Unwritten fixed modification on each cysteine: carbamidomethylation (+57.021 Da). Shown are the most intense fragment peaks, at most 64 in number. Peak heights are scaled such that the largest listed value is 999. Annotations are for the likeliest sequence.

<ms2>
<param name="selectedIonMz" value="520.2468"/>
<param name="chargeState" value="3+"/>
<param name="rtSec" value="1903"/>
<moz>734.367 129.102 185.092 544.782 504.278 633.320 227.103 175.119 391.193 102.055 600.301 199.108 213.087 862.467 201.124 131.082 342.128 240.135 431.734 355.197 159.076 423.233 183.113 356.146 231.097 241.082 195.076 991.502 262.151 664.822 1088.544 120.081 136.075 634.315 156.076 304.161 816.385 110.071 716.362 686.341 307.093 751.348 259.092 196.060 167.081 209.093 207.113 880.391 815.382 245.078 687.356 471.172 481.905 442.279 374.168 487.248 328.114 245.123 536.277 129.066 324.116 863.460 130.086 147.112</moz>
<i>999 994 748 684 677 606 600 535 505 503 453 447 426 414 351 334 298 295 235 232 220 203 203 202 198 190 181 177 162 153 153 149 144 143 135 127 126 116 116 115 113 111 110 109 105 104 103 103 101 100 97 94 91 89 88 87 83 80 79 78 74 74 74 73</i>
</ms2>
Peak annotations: 175.119: y1+ +R | 304.161: y2+ +E | 391.193: y3+ +S | 504.278: y4+ +L | 633.320: y5+ +E | 734.367: y6+ +T | 862.467: y7+ +K | 431.734: y7++ | 991.502: y8+ +E | 544.782: y9++ +P | 481.905: y12+++ +PEE | 213.087: b2+ +DP | 342.128: b3+ +E | 471.172: b4+ +E | 374.168: y3-NH3+ | 487.248: y4-NH3+ | 716.362: y6-H2O+ | 600.301: y10-H2O++ | 664.822: y11-H2O++ | 195.076: b2-H2O+ | 324.116: b3-H2O+ | 185.092: a2+ | 183.113: internal-LS-H2O | 199.108: internal-PE-CO | 201.124: internal-LS | 209.093: internal-PE-H2O | 227.103: internal-PE | 231.097: internal-TE | 241.082: internal-EE-H2O | 259.092: internal-EE | 355.197: internal-PEK | 356.146: internal-PEE | 102.055: immonium E
Best candidate: DPEEPEKTELSER, probability 0.99
PTMs: none | Calculated monoisotopic mass: 1557.7158 Da | Precursor error: +1.7 ppm | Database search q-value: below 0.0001 | From protein: Peptidylprolyl isomerase domain and WD repeat-containing protein 1 (PPWD1, Q96BP3) | Position in protein: 18-30 | Order taken from the database: none

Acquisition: Biological source: Homo sapiens. Sample details: strain: VCaP; material: prostate cancer cell line. Digestion: trypsin. Spectra were recorded on Q Exactive Plus using HCD fragmentation.